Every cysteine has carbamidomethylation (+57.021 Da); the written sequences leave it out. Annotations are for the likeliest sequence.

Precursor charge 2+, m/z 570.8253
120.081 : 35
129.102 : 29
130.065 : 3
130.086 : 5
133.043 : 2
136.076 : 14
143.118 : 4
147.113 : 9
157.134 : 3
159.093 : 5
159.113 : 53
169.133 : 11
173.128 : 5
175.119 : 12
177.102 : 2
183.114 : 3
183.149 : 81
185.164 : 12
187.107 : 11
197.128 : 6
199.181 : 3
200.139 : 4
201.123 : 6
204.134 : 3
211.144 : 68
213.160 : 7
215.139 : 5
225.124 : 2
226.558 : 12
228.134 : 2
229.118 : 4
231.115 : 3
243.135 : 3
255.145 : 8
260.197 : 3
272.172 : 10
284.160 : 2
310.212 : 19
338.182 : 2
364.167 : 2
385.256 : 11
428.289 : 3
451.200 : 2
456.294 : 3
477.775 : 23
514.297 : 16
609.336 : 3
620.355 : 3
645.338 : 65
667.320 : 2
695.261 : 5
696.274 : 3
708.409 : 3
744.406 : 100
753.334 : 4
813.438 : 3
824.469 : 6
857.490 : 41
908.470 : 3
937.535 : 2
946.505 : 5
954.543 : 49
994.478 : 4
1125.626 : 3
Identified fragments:
y1	175.119
y2	272.172
y3	385.256
y4	514.297
y5	645.338
y6	744.406
y7	857.490
y8	954.543
y8^2+	477.775
b2	187.107
b3	284.160
y2-17	255.145
b6-18	609.336
a2	159.113
internal VP-28	169.133
internal PL-28	183.149
internal LV-28	185.164
internal VP	197.128
internal PL	211.144
internal LV	213.160
internal EL-28	215.139
internal EL-18	225.124
internal VM	231.115
internal EL	243.135
internal VPL	310.212
Candidate peptides:
#1 SVPLVMELPR (99%)
Formula: C51H89N13O14S
Mass error: -1.1 ppm
Share of listed intensity explained: 75%
Bond coverage: 8 of 9
Species: Fervidobacterium pennivorans
Measured neutral mass: 1139.636 Da
Order not fixed by the main ion series: S1-V2

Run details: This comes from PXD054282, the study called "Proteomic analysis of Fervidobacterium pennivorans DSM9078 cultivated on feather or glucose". Species: Fervidobacterium pennivorans DSM 9078. The study asks which enzymes the thermophilic anaerobe Fervidobacterium pennivorans DSM 9078 uses to degrade chicken feather keratin. Cells were grown with feather or glucose as the sole carbon source, and both the cellular proteome and the exoproteome were analysed by label-free shotgun proteomics. Sample conditions: strain: DSM 9078; genome: CP003260. The digestion used trypsin. Data acquired on Orbitrap Exploris 480.